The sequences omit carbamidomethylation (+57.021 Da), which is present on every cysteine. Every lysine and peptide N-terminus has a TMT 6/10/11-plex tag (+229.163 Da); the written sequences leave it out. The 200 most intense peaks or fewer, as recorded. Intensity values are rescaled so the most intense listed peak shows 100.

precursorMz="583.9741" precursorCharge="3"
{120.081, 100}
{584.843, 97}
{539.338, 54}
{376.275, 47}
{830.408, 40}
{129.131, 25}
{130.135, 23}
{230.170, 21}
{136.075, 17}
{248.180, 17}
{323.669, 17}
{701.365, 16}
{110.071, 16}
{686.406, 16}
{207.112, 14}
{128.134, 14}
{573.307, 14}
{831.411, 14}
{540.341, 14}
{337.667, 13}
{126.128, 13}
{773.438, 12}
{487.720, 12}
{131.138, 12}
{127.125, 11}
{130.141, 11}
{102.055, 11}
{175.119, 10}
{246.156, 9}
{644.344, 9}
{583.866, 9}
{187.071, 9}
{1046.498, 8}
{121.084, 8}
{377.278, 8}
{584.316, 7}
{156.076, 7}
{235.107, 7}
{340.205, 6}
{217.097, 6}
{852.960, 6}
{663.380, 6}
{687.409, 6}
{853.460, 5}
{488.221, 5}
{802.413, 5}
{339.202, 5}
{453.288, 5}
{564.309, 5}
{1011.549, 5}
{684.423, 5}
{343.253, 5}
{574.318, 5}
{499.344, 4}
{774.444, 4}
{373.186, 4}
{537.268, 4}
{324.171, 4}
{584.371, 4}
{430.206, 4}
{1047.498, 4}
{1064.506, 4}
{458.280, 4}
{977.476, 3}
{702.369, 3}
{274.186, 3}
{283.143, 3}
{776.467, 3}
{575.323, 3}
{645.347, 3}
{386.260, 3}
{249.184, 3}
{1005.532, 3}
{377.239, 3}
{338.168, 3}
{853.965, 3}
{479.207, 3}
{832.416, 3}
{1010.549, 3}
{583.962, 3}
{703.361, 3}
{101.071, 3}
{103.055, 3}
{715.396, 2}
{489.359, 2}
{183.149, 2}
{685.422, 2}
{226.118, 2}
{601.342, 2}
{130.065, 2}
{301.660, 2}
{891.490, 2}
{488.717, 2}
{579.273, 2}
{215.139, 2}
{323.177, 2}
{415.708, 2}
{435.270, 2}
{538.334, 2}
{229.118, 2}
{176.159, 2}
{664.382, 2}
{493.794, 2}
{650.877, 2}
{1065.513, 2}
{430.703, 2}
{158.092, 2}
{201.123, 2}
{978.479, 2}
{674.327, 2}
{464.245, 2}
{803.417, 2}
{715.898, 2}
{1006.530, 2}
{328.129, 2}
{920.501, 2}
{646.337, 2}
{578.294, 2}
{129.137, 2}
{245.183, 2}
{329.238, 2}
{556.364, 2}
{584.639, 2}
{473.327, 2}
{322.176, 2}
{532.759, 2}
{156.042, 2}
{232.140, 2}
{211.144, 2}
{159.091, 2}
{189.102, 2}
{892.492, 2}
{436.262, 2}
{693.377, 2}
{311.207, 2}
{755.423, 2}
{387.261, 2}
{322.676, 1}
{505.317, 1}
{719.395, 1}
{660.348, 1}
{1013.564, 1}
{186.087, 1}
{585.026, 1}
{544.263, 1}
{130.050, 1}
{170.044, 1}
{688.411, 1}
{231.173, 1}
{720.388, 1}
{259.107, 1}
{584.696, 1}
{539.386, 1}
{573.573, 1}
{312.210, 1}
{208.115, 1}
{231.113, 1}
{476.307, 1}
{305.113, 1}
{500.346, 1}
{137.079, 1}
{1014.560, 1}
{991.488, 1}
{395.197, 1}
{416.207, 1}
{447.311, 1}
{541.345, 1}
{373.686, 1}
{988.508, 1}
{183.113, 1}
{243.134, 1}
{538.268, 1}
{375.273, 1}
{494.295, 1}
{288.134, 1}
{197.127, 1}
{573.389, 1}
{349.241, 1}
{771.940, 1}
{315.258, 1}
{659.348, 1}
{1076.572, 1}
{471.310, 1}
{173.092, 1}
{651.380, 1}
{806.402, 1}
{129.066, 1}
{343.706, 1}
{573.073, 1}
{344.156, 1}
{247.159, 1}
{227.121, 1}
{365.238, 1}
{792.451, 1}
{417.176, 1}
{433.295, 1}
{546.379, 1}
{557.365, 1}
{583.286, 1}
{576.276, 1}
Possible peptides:
#1 FCHANDLVEFIR, probability 90%
Chemical formula: C76[13C]4H121N20[15N]O21S; Calculated mass: 1748.8871 Da; Organism: Oceanidesulfovibrio marinus; Neutral mass: 1748.900 Da
Explained peaks:
- 102.055: immonium E
- 110.071: immonium H
- 120.081: immonium F
- 121.084: immonium F isotope
- 126.128: reporter
- 127.125: reporter
- 128.134: reporter
- 129.131: reporter
- 129.137: reporter
- 130.135: reporter
- 130.141: reporter
- 131.138: reporter
- 158.092: y1-NH3
- 175.119: y1
- 230.170: whole tag
- 231.173: whole tag isotope
- 337.667: b3++
- 338.168: b3++ isotope
- 349.241: a1
- 373.186: b4++
- 373.686: b4++ isotope
- 377.239: b1
- 430.206: b5++
- 430.703: b5++ isotope
- 435.270: y3
- 479.207: b6-NH3++
- 487.720: b6++
- 488.221: b6++ isotope
- 537.268: b2
- 538.268: b2 isotope
- 544.263: b7++
- 564.309: y4
- 578.294: parent-NH3+++
- 646.337: a3
- 663.380: y5
- 664.382: y5 isotope
- 674.327: b3
- 776.467: y6
- 891.490: y7
- 892.492: y7 isotope
- 988.508: y8-NH3
- 1005.532: y8
- 1006.530: y8 isotope
- 1076.572: y9

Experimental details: The sample under study is from Oceanidesulfovibrio marinus. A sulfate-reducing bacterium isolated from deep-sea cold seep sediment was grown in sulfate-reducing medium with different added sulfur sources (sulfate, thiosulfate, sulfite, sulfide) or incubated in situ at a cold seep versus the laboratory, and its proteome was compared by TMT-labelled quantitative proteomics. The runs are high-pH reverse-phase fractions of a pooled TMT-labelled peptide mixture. Conditions of this sample: run type: fraction series; strain: CS1; material: cells. Proteolysis: trypsin. MS/MS on Q Exactive Plus, fragmentation by HCD.